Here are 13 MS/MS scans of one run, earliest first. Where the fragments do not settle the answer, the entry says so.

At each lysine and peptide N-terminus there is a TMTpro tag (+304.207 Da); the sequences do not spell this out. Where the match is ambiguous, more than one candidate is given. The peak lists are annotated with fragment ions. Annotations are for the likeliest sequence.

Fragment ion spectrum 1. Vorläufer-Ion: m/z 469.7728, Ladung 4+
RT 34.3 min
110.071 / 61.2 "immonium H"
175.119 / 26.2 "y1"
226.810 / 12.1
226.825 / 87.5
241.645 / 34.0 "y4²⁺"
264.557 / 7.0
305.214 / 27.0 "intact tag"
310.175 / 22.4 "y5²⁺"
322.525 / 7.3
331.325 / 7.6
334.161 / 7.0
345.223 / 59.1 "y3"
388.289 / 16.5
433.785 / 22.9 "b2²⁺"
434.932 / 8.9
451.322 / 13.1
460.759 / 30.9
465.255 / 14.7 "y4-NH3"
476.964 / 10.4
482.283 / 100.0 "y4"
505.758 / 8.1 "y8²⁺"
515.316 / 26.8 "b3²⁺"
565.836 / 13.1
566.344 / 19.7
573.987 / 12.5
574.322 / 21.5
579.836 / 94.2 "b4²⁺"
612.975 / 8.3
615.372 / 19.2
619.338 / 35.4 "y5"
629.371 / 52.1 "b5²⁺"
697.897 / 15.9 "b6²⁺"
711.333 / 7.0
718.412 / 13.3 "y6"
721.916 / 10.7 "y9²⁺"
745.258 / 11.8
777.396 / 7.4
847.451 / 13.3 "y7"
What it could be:
  EKYEVHHGIR: 0.99
Modified residues: only the fixed ones | Calculated mass: 1875.0612 Da | Precursor error: +0.5 ppm | Organism: Bdellovibrio bacteriovorus

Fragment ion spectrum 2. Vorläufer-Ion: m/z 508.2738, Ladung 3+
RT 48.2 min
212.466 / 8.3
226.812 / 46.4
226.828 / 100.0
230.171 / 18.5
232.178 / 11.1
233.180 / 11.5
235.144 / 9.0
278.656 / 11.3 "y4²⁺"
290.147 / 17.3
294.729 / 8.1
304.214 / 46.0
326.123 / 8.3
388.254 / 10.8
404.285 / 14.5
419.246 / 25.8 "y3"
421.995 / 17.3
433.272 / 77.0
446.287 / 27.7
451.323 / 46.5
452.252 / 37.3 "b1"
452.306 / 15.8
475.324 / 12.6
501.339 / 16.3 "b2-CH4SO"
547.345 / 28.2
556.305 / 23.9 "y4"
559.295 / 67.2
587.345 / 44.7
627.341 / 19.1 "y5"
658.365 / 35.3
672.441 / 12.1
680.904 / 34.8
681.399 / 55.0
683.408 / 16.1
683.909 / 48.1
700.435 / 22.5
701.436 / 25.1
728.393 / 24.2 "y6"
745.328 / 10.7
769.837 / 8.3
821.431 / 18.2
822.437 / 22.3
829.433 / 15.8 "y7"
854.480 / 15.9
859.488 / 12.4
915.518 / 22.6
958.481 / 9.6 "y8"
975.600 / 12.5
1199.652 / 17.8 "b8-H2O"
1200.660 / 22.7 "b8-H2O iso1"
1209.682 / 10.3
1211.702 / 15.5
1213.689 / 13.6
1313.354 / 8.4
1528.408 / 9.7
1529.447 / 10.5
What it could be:
  M[+15.9949]LETTAHIMR: 0.90
Modified residues: oxidation on M1 | Calculated mass: 1521.7968 Da | Precursor error: +1.8 ppm | Organism: Bdellovibrio bacteriovorus

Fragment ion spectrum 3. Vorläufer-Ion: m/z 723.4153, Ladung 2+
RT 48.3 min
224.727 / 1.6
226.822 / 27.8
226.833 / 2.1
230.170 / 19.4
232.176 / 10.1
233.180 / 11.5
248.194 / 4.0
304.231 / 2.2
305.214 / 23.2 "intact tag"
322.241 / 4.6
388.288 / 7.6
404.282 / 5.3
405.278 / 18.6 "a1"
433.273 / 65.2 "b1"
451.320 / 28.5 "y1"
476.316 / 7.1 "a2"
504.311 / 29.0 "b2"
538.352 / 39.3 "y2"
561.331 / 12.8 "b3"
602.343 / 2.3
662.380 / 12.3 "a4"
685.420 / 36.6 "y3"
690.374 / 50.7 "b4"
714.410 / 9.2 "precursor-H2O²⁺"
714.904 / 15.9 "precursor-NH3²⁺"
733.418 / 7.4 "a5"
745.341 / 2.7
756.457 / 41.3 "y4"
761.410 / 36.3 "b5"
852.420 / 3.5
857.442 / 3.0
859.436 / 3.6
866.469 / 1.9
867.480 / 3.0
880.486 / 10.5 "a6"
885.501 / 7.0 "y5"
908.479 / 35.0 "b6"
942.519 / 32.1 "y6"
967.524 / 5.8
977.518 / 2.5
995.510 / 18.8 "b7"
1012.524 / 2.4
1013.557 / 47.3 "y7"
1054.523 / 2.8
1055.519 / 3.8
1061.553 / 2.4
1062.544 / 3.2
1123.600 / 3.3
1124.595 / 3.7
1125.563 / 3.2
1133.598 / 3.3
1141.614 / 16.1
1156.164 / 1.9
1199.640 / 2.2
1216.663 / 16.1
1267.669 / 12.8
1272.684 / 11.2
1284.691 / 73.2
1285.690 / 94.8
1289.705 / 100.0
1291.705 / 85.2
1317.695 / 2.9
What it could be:
  QAGEAFSK: 0.99
Modified residues: only the fixed ones | Calculated mass: 1444.8171 Da | Precursor error: -0.7 ppm | Organism: Bdellovibrio bacteriovorus

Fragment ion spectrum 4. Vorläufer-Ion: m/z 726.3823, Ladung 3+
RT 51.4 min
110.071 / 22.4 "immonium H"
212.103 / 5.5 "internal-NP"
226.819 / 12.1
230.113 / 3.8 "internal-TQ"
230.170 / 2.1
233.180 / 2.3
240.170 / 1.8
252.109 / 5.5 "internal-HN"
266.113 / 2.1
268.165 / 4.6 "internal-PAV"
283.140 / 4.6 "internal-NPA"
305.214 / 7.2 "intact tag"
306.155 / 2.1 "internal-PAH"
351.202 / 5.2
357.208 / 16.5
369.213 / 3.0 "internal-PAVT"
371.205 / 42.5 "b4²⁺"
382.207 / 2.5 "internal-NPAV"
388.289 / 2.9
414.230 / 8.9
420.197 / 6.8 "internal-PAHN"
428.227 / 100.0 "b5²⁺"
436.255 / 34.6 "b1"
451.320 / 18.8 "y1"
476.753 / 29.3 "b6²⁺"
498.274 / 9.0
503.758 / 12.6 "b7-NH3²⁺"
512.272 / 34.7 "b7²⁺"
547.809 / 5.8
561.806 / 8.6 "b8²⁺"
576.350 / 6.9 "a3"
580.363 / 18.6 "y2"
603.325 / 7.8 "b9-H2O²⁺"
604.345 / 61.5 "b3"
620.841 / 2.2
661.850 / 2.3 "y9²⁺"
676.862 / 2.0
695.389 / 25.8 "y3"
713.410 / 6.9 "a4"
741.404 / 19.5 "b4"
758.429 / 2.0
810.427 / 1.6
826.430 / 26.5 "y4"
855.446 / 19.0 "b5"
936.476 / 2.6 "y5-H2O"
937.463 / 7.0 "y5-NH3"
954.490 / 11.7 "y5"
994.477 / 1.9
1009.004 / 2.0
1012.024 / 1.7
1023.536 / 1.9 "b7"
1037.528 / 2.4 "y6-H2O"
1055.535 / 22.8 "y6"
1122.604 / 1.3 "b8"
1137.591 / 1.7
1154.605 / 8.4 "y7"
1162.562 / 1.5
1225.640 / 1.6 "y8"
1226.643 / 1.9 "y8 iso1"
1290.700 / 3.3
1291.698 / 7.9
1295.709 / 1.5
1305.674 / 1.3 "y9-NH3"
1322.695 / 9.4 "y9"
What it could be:
  MPAHNPAVTQMDEK: 0.99
Modified residues: only the fixed ones | Calculated mass: 2176.1266 Da | Precursor error: -0.7 ppm | Organism: Bdellovibrio bacteriovorus

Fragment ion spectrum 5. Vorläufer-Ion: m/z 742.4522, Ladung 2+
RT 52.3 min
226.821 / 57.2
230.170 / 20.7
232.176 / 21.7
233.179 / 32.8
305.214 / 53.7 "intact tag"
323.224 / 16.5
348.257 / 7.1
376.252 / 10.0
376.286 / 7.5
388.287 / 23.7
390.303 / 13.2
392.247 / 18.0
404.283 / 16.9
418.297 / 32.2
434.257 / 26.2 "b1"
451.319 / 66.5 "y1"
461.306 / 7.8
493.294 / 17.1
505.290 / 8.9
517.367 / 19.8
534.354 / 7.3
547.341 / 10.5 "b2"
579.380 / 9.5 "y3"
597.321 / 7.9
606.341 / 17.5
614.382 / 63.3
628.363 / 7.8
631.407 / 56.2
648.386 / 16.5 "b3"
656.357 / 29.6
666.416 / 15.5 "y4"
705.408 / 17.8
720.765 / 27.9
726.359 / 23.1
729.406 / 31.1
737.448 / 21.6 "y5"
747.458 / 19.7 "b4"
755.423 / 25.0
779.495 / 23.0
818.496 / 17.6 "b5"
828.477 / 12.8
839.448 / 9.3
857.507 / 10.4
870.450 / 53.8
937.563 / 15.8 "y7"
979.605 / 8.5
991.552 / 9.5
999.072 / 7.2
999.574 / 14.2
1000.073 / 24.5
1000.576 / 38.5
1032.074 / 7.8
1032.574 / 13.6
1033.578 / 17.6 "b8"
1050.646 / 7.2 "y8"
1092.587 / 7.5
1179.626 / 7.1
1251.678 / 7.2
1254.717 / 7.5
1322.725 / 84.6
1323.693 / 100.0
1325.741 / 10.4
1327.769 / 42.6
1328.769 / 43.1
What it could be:
  EITVASGAK: 0.99
Modified residues: only the fixed ones | Calculated mass: 1482.8903 Da | Precursor error: -0.3 ppm | Organism: Bdellovibrio bacteriovorus

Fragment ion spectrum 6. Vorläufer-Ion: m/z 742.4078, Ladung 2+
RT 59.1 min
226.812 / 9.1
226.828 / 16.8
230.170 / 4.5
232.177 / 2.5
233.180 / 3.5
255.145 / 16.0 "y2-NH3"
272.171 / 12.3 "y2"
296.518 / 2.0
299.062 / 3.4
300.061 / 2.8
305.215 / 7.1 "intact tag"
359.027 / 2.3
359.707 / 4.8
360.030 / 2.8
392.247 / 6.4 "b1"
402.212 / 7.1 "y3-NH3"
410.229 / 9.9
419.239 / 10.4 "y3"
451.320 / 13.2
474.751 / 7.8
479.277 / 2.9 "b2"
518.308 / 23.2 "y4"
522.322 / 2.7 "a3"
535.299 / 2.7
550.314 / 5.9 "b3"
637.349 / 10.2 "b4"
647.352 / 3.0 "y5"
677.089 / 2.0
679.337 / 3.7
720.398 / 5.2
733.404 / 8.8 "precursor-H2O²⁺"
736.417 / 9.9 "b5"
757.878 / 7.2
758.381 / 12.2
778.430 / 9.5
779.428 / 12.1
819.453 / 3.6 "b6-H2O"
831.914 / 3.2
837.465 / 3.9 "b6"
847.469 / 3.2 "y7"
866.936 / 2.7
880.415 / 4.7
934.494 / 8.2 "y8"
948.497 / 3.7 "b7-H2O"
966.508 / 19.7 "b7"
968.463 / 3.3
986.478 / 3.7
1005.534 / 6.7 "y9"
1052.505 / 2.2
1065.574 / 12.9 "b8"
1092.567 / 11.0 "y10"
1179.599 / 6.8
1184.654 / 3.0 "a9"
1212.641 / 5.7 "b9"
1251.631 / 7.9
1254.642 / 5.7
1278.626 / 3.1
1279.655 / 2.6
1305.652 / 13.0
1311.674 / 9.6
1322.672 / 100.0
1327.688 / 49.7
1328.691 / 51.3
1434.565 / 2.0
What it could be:
  SSASVTEVFPR: 0.99
Modified residues: only the fixed ones | Calculated mass: 1482.8003 Da | Precursor error: +0.5 ppm | Organism: Bdellovibrio bacteriovorus

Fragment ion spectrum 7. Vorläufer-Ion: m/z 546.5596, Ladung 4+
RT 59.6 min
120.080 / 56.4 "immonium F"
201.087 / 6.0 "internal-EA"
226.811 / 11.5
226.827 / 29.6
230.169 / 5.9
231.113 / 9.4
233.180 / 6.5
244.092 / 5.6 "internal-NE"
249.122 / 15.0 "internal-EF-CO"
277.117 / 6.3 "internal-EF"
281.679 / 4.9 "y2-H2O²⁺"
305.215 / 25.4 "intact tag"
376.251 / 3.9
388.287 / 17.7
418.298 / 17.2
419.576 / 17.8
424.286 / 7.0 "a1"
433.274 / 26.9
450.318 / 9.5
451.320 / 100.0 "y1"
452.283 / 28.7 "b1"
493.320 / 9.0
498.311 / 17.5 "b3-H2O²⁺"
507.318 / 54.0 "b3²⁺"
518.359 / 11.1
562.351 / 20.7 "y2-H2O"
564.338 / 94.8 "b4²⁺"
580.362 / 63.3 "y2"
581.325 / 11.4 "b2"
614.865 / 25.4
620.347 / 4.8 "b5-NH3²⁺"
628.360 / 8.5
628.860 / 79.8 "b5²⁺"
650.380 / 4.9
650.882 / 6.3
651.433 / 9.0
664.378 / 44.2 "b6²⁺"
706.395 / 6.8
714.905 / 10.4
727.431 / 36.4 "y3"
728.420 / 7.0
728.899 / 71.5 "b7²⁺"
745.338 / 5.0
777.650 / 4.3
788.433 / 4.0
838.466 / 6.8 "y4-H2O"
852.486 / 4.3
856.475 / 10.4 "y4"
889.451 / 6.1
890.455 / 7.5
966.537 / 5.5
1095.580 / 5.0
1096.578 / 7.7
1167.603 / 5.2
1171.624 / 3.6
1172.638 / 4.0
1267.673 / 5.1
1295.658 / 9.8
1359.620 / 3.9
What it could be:
  FEKNEAEFEK: 0.99
Modified residues: only the fixed ones | Calculated mass: 2182.2092 Da | Precursor error: +0.1 ppm | Organism: Bdellovibrio bacteriovorus

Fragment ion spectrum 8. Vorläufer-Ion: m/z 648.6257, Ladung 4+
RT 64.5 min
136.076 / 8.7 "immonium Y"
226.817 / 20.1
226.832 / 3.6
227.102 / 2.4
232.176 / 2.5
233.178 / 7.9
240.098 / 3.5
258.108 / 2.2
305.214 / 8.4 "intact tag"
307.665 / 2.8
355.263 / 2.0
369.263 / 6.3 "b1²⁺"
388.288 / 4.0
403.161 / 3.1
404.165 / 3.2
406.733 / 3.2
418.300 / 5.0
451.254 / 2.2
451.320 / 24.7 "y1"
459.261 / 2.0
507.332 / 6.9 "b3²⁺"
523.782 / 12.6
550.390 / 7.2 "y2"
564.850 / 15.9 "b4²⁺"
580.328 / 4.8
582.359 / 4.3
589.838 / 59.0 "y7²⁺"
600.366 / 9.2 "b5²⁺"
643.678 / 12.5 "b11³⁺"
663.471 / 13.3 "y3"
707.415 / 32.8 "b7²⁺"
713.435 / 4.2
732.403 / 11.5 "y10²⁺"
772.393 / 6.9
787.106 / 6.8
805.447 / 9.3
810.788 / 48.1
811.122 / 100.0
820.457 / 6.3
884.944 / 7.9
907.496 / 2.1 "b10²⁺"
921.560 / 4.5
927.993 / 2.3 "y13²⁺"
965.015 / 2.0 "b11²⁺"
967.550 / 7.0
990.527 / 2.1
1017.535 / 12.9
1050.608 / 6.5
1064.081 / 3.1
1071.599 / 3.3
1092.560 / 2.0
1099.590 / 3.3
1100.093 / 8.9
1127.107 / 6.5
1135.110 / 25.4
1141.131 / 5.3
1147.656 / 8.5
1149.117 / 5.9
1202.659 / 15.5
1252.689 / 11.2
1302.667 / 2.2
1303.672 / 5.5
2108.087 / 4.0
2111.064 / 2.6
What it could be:
  KYLDAVDERDDLVK: 0.99
Modified residues: only the fixed ones | Calculated mass: 2590.4788 Da | Precursor error: -2.0 ppm | Organism: Bdellovibrio bacteriovorus

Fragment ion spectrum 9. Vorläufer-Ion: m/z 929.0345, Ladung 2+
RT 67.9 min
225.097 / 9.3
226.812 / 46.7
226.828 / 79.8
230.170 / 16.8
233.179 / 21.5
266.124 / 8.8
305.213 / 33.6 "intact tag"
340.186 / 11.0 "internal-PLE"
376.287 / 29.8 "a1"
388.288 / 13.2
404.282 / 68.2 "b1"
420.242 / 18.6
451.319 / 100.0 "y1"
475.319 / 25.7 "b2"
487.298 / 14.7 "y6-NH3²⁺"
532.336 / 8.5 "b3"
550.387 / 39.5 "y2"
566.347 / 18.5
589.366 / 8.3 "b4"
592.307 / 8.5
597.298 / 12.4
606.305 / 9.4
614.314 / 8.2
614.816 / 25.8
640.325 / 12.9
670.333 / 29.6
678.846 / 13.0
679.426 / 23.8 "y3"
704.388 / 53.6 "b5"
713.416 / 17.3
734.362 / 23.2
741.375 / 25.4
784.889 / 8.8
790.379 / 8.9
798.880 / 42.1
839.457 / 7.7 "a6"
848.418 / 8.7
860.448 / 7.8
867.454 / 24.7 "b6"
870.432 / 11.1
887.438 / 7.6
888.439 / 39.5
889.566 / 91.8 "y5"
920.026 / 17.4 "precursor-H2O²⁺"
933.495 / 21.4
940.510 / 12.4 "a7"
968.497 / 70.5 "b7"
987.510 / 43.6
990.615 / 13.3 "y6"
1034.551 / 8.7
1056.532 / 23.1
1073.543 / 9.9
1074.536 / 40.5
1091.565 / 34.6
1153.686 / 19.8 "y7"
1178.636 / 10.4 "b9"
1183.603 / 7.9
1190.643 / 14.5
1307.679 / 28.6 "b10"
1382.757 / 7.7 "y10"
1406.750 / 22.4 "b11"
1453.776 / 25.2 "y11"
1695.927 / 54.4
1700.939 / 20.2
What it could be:
  VAGGDYTPLEVK: 0.99
Modified residues: only the fixed ones | Calculated mass: 1856.0541 Da | Precursor error: +0.2 ppm | Organism: Bdellovibrio bacteriovorus
Looks chimeric with: DGYTFVSHQQEVGTGYFDK, charge 3, m/z 929.47; its peaks: 566.347 (y2); 640.325 (b3); 713.416 (y3); 741.375 (b4); 888.439 (b5); 933.495 (y5); 987.510 (b6); 1034.551 (y6); 1074.536 (b7); 1091.565 (y7); 1190.643 (y8)

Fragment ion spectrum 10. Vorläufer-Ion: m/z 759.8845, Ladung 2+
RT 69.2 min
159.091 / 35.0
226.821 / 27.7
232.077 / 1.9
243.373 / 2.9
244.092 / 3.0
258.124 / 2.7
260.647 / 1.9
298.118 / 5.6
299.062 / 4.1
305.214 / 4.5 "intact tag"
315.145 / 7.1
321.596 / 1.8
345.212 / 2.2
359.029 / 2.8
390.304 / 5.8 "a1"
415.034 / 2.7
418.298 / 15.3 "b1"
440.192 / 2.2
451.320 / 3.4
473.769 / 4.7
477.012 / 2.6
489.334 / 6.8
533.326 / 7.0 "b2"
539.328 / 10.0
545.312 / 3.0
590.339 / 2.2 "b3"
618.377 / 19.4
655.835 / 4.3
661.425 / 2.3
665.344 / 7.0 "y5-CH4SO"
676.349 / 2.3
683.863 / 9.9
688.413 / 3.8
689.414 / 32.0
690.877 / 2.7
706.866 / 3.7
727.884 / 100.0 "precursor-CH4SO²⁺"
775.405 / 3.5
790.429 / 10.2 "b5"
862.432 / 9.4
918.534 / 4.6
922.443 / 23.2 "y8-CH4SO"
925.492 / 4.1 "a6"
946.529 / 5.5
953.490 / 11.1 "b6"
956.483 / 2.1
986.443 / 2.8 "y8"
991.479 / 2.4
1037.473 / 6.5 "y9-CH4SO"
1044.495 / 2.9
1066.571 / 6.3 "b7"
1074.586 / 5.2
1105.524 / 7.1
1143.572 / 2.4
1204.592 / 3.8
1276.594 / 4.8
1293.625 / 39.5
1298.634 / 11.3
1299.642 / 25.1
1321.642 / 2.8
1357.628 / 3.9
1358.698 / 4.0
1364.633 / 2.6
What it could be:
  LDGAEYLMM[+15.9949]R: 0.45
  LDGAEYLM[+15.9949]MR: 0.45
The doubt is over which residue is modified.
Organism: Bdellovibrio bacteriovorus

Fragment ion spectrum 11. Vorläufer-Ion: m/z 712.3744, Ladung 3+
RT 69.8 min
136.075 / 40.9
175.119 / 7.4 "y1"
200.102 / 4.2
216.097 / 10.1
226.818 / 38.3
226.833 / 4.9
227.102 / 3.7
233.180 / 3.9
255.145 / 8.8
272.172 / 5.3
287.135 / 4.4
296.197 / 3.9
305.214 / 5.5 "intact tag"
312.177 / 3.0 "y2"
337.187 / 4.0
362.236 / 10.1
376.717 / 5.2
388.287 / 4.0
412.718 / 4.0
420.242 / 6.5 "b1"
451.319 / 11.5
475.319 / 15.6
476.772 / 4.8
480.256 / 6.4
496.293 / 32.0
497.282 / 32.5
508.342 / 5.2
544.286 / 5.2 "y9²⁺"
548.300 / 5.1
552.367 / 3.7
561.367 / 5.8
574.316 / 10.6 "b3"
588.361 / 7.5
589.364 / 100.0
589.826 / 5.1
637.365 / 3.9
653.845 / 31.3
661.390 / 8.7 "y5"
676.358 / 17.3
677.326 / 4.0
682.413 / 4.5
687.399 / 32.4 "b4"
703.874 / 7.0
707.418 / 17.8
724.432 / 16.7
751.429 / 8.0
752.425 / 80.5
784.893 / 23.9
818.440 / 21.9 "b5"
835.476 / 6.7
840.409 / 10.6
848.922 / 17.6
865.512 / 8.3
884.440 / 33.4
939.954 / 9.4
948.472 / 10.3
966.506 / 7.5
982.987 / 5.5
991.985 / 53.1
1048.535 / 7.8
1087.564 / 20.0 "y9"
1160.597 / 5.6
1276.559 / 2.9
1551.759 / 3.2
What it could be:
  DPGLMMVPVDDHLVHR: 0.90
Modified residues: only the fixed ones | Calculated mass: 2134.0988 Da | Precursor error: +1.2 ppm | Organism: Bdellovibrio bacteriovorus

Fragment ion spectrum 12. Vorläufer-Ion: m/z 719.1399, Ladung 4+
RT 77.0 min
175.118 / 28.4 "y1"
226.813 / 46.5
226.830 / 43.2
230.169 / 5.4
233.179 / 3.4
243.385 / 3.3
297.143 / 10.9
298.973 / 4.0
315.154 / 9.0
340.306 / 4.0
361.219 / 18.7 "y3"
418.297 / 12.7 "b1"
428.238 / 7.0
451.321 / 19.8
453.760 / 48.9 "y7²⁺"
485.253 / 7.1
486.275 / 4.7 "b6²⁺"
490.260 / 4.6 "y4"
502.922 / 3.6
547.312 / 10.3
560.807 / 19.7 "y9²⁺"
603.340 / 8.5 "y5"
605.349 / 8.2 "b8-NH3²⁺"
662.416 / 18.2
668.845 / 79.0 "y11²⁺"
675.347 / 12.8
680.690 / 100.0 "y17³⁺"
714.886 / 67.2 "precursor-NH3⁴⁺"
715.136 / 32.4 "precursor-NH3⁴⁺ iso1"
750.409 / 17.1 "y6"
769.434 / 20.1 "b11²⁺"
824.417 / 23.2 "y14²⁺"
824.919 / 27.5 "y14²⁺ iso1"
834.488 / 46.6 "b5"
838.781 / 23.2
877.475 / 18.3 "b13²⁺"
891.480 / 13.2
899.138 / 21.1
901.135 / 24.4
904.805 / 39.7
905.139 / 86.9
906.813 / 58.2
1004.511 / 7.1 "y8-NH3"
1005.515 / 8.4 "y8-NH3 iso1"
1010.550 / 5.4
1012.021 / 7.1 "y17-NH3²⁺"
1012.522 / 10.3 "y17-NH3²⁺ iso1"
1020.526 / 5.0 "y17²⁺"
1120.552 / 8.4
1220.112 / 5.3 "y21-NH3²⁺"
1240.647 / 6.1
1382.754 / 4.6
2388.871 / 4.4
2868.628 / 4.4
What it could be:
  LTVTDHVRPVDSEVDRFIESVR: 0.99
Modified residues: only the fixed ones | Calculated mass: 2872.5368 Da | Precursor error: -2.2 ppm | Organism: Bdellovibrio bacteriovorus

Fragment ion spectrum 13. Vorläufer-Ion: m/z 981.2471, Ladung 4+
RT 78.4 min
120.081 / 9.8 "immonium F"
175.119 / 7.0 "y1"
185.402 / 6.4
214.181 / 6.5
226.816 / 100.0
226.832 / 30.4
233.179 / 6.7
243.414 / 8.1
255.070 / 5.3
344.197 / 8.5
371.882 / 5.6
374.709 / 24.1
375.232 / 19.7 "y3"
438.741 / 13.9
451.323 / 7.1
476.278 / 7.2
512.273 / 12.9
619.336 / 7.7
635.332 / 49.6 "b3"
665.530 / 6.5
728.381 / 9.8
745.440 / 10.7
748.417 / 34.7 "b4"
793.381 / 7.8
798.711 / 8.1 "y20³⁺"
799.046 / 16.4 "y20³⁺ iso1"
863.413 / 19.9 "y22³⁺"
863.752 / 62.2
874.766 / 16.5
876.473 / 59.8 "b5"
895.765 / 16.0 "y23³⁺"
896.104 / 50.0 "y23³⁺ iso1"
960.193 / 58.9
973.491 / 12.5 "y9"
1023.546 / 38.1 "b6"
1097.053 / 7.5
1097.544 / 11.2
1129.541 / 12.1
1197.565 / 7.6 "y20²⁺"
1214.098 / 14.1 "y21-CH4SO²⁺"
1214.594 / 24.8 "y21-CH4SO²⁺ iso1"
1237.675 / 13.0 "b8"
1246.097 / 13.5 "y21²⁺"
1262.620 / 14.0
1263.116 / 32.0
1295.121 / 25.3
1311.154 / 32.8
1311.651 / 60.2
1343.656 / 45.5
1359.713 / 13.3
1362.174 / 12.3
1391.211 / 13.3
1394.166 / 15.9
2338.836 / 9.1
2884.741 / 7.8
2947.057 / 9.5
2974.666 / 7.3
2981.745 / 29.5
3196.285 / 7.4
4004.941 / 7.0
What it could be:
  NSEIQFLTPPPHSYYEM[+15.9949]IPERVPGVTEDISR: 0.90
Modified residues: oxidation on M17 | Calculated mass: 3920.9579 Da | Precursor error: +0.3 ppm | Organism: Bdellovibrio bacteriovorus

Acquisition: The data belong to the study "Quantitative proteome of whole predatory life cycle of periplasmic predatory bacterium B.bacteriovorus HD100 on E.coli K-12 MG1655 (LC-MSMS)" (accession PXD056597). This sample is of Bdellovibrio bacteriovorus HD100 origin. Proteolysis: trypsin. Mass spectrometer: Orbitrap Fusion Lumos.